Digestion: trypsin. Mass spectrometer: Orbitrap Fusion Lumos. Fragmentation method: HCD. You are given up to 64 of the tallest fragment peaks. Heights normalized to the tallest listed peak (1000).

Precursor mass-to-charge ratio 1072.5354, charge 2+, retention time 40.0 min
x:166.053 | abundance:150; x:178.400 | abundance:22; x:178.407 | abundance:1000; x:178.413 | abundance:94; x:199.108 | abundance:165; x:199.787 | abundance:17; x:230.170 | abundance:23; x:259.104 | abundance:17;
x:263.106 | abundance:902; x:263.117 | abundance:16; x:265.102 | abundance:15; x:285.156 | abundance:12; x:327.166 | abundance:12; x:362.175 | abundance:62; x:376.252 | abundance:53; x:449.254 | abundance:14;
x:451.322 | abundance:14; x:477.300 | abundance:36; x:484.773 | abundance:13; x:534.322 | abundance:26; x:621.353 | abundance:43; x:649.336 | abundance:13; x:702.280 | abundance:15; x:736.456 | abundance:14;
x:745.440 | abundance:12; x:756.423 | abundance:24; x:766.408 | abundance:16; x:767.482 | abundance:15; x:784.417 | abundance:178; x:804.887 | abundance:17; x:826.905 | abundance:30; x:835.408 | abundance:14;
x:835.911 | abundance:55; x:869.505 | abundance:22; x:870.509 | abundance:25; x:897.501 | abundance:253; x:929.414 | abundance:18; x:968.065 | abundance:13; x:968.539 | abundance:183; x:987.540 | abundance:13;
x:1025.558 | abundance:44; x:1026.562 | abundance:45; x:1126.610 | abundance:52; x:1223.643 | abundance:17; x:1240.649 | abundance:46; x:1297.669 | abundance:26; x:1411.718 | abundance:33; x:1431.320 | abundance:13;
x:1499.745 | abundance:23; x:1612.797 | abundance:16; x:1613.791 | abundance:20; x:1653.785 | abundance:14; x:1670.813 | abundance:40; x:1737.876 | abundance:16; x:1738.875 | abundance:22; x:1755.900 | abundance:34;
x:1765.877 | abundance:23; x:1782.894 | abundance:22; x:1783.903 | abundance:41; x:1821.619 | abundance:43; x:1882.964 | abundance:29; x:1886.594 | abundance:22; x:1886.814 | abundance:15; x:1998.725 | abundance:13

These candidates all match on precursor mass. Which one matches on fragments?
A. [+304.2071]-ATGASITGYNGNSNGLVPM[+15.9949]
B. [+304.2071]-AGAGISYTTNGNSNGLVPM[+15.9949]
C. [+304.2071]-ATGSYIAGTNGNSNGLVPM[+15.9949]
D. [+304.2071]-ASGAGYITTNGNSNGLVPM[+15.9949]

C

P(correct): 98%
Peak labels: 166.053 (y1), 199.108 (y2-CH4SO), 259.104 (int(GNS)), 263.106 (y2), 285.156 (int(NGL)), 362.175 (y3), 376.252 (b1), 477.300 (b2), 534.322 (b3), 621.353 (b4), 756.423 (a5), 766.408 (b5-H2O), 784.417 (b5), 869.505 (a6), 897.501 (b6), 968.539 (b7), 1025.558 (b8), 1026.562 (b8 iso1), 1126.610 (b9), 1240.649 (b10), 1297.669 (b11), 1411.718 (b12), 1612.797 (b14), 1613.791 (b14 iso1), 1765.877 (b16-NH3), 1782.894 (b16), 1783.903 (b16 iso1)